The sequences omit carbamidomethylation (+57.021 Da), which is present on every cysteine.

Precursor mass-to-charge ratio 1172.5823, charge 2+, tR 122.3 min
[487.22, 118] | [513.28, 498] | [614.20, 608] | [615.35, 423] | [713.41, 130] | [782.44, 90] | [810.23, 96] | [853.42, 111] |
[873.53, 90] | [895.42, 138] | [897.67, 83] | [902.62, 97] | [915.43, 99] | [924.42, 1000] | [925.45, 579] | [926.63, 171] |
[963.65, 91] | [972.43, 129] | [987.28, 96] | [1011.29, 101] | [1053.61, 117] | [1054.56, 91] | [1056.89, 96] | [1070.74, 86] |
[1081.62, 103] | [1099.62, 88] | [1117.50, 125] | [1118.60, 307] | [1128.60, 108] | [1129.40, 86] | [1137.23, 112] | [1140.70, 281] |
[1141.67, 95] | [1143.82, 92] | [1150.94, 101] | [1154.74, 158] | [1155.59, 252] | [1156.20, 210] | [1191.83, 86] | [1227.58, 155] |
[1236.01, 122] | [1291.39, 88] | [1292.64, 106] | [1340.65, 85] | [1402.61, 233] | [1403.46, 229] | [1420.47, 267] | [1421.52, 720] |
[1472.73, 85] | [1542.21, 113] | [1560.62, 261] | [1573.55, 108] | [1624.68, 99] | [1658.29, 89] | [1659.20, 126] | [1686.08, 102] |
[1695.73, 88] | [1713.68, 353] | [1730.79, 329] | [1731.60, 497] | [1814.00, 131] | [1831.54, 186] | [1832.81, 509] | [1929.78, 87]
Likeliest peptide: DAELASVVSNMSSEPNVTPQIR
Estimated confidence: highly likely, 90%
Runners-up: none close
Modifications: none
Molecular formula: C97H162N28O37S
Theoretical neutral mass: 2343.1376 Da
Intensity explained: 43%
Taxon: Escherichia coli
Neutral mass: 2343.150 Da
Order not shown by the fragments: D1-S9, N10-M11, P15-N16, P19-R22
Ions assigned:
- y4, 513.28
- y5, 614.20
- y6, 713.41
- y8, 924.42
- y8 isotope, 925.45
- y9, 1053.61
- y9 isotope, 1054.56
- b11, 1117.50
- y10, 1140.70
- y10 isotope, 1141.67
- y11, 1227.58
- b13, 1291.39
- y12-H2O, 1340.65
- b14-H2O, 1402.61
- b14-H2O isotope, 1403.46
- b14, 1420.47
- y13, 1472.73
- b17-NH3, 1713.68
- b17, 1730.79

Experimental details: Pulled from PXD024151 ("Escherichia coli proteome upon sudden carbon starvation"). The specimen is from Escherichia coli. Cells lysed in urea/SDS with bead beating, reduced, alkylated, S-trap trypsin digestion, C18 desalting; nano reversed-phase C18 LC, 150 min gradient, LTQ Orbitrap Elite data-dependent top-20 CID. Conditions of this sample: material: cells. enzyme=trypsin. MS/MS on LTQ Orbitrap Elite, fragmentation by CID. The fragment scans are low resolution (about ±0.5 m/z).